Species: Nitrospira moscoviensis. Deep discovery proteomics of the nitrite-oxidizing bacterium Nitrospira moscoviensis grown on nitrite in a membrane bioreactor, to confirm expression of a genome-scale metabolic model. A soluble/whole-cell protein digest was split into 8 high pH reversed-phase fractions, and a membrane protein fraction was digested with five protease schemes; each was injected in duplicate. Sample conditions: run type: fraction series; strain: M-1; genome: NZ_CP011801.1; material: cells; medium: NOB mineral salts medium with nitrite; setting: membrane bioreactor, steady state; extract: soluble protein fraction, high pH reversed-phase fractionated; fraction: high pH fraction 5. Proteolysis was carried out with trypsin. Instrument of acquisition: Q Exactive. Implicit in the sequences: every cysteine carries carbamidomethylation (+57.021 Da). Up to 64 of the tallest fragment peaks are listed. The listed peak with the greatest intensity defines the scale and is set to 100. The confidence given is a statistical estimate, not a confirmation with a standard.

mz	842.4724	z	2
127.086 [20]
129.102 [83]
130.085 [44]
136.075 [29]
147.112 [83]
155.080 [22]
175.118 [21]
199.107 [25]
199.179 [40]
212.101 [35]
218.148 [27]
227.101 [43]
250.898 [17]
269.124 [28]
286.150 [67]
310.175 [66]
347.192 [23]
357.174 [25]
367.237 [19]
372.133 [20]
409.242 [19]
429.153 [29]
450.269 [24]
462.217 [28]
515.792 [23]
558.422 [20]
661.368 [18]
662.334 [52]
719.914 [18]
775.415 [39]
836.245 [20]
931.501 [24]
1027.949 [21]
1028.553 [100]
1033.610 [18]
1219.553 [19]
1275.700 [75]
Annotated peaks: 147.112 is y(1), 310.175 is y(2), 409.242 is y(3), 357.174 is b(3), 1275.700 is b(11), 129.102 is y(1)-H2O, 130.085 is y(1)-NH3, 136.075 is Y immonium
Best hit: VEQPLRLPVQDVYK 0.90
PTMs: none; Elemental formula: C77H126N20O22; Calculated monoisotopic mass: 1682.9356 Da; Backbone bonds with an ion: 4 of 13; Source protein: sulfate adenylyltransferase (cysNC, A0A0K2G723); Protein's organism: Nitrospira moscoviensis; Precursor neutral mass: 1682.930 Da